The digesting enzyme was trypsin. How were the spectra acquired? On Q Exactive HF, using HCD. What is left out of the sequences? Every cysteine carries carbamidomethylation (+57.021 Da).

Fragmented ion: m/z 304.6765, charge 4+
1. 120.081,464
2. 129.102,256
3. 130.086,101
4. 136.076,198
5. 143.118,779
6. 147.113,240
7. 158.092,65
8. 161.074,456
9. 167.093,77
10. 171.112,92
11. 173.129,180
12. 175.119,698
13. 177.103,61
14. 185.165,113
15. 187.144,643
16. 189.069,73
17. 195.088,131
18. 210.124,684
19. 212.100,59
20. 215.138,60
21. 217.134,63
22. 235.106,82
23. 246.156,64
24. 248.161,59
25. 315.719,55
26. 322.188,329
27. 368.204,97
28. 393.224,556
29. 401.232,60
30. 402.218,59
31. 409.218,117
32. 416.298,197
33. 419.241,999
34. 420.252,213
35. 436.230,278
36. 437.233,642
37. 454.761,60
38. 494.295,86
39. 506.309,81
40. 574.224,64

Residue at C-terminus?
The residue is arginine (R).

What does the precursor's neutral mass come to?
A neutral mass of 1214.677 Da follows from (m/z − 1.00728) × 4.

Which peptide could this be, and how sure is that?
LGHYDTLIKR - 99%

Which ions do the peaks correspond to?
136.076 [immonium Y], 143.118 [a2], 158.092 [y1-NH3], 171.112 [b2], 175.119 [y1], 315.719 [y5²⁺], 368.204 [y9³⁺], 416.298 [y3], 454.761 [y7²⁺]

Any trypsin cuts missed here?
Missed sites: 1, after K9.

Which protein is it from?
Protein S100-A12 (S100A12, P80310), residues 22 to 31.

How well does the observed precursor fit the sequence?
The computed m/z is 304.6766; the error is therefore -0.2 ppm.

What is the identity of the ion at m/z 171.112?
m/z 171.112, ion b2, the first 2 residues (LG), charge 1+.